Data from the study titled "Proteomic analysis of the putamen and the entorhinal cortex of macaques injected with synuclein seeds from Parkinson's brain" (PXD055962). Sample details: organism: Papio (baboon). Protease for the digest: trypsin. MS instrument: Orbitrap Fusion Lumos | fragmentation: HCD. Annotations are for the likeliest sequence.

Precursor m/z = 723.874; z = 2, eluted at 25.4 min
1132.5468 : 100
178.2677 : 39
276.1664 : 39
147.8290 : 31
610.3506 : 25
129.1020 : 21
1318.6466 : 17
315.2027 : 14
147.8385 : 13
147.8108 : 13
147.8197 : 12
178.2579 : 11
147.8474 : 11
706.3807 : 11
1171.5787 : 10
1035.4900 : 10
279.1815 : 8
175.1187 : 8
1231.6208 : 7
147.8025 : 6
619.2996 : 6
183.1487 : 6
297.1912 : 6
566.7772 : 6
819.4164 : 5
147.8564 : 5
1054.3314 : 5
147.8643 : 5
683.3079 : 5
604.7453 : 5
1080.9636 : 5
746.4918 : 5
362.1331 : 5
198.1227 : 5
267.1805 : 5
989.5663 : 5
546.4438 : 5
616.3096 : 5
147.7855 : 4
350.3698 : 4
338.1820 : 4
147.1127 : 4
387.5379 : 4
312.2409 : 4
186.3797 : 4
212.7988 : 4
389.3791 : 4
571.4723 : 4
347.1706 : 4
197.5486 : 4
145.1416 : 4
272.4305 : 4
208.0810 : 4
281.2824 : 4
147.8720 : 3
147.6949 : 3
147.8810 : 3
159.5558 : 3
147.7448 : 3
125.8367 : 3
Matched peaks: 1132.55 (y10), 276.17 (y2), 1318.65 (y12), 315.20 (b3), 1171.58 (b11), 1035.49 (y9), 175.12 (y1), 1231.62 (y11), 619.30 (y5), 297.19 (b3-H2O), 566.78 (y10(2+)), 819.42 (y7), 198.12 (b2-H2O), 616.31 (y11(2+))
Possible identities:
#1 KSVPSETVVEDTR	99%
Elemental formula: C60H103N17O24 | Theoretical neutral mass: 1445.7362 Da | Backbone bonds with an ion: 8 of 12 | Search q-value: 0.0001 | From protein: Microtubule-associated protein (MAP2, A0A8I5R684) | Position in protein: 914-926 | Order not shown by the fragments: S5-E6, T7-V8, V9-D11